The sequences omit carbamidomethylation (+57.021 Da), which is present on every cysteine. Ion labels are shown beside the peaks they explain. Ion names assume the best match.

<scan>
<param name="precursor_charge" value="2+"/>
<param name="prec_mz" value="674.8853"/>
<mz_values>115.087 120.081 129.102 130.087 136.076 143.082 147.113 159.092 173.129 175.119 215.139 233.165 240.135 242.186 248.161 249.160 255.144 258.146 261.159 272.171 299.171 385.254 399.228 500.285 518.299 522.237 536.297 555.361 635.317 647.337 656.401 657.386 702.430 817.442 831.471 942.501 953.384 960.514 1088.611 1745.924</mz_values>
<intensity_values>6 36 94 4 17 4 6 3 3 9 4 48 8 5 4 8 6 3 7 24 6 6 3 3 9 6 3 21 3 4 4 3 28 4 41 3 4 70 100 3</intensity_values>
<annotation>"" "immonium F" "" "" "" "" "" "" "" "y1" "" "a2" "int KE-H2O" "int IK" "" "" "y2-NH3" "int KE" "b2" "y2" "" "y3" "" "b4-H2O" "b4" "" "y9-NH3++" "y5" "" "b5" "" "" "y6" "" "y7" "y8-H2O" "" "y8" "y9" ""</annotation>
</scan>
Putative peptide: FIKEEFGLIPR, probability 0.99
Calculated monoisotopic mass: 1347.7551 Da | Error: +0.7 ppm | Matched intensity: 70% | Backbone bonds with an ion: 8 of 10 | Species: Brachypodium distachyon | Order not fixed by the main ion series: F1-I2, G7-L8

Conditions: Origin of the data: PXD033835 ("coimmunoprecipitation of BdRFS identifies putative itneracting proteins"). Sample species: Brachypodium distachyon. Protein digestion was performed with trypsin. MS used: Q Exactive HF. Where isotope peaks gave a fragment's charge, it was converted to its singly charged m/z.